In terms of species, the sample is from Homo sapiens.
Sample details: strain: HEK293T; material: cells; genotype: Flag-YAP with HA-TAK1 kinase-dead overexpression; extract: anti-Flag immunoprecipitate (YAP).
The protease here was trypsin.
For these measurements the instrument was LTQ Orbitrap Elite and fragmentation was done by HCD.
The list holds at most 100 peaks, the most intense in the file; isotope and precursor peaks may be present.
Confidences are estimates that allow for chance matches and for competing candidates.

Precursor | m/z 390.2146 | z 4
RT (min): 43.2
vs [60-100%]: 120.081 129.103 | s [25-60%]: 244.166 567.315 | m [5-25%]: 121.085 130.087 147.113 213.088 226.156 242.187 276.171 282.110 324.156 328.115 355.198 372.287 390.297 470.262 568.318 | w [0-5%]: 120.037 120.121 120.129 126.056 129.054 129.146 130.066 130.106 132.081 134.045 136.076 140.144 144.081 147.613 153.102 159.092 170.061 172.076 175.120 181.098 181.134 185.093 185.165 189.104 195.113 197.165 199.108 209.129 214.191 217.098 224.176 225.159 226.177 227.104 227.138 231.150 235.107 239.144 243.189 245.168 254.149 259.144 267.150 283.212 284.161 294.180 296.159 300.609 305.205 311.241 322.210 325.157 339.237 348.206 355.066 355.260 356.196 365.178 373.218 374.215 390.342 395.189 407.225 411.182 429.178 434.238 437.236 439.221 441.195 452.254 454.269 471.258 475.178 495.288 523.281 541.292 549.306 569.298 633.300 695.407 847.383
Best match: KLPDS[Formyl]FFKPPEPK, probability 0.70 / KLPDSFFK[Formyl]PPEPK, probability 0.15
The fragments leave the site open.
Protein match: Transcriptional coactivator YAP1 (YAP1, P46937) | Protein positions: 90-102 | Species: Homo sapiens
Annotation, assuming the first: 129.10 -> y_1-H2O; 120.08 -> imm F; 567.32 -> y_5; 244.17 -> y_2; 324.16 -> int. PPE; 213.09 -> int. PD; 568.32 -> y_5 isotope; 147.11 -> y_1; 355.20 -> y_3-H2O; 470.26 -> y_4; 328.12 -> int. PDS[Formyl]; 242.19 -> b_2; 226.16 -> y_2-H2O; 121.09 -> imm F isotope; 276.17 -> int. FK; 130.09 -> y_1-NH3; 195.11 -> int. PP; 224.18 -> b_2-H2O; 454.27 -> b_4; 284.16 -> y_5++; 227.10 -> int. PE; 549.31 -> y_5-H2O; 695.41 -> y_6; 452.25 -> y_4-H2O; 322.21 -> b_3-NH3; 339.24 -> b_3; 225.16 -> b_2-NH3; 325.16 -> int. PPE isotope; 569.30 -> b_5; 185.09 -> int. PD-CO; 245.17 -> y_2 isotope; 199.11 -> int. PE-CO; 348.21 -> y_6++; 437.24 -> b_4-NH3; 227.14 -> y_2-NH3; 214.19 -> a_2; 311.24 -> a_3; 243.19 -> b_2 isotope